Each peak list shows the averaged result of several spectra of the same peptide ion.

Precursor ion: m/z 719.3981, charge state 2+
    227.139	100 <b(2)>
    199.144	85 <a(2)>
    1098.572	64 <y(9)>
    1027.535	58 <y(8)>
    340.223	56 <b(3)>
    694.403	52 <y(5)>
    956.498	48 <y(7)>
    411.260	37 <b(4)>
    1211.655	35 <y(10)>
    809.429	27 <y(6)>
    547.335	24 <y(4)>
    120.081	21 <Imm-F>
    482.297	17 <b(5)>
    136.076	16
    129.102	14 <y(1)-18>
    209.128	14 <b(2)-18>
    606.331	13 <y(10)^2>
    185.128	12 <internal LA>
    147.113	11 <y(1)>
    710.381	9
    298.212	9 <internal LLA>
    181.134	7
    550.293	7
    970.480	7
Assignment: [Acetyl]-ALLAAFDFPFRK
Match probability: 99%
Formula: C71H104N16O16 | Intensity explained: 94% | Order not fixed by the main ion series: A1-L2, P9-R11

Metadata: Taxonomy: Escherichia coli. Method used for fragmentation: HCD.